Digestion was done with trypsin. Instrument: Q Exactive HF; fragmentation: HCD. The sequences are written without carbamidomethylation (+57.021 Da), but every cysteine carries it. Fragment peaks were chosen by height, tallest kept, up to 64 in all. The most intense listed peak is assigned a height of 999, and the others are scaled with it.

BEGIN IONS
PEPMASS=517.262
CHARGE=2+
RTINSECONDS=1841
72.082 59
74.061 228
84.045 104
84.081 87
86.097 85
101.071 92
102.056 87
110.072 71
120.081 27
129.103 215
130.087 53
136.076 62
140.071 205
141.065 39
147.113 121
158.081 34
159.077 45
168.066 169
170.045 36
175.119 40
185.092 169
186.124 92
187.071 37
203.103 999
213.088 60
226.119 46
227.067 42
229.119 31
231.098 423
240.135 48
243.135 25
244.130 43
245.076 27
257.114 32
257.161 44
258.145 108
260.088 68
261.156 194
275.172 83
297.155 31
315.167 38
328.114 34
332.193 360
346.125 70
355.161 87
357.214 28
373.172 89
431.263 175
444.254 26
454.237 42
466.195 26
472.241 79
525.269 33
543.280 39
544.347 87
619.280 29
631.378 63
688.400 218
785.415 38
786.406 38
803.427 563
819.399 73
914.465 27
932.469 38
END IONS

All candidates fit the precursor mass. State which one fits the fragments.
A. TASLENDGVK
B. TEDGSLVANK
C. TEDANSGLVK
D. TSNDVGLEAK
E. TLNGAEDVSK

Option B, TEDGSLVANK.

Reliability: very high, 99%
Peak labels: immonium V 72.082 | a1 74.061 | immonium E-H2O 84.045 | immonium K-NH3 84.081 | immonium L/I 86.097 | immonium E 102.056 | y1-H2O 129.103 | y1-NH3 130.087 | y1 147.113 | a2 203.103 | b2-H2O 213.088 | int ED-H2O 227.067 | b2 231.098 | int GSL-H2O 240.135 | y2-NH3 244.130 | int ED 245.076 | int GSL 258.145 | int DGS 260.088 | y2 261.156 | y3-NH3 315.167 | b3-H2O 328.114 | y3 332.193 | b3 346.125 | int GSLV 357.214 | int DGSL 373.172 | y4 431.263 | y5 544.347 | y6 631.378 | y7 688.400 | y8-H2O 785.415 | y8-NH3 786.406 | y8 803.427 | y9-H2O 914.465 | y9 932.469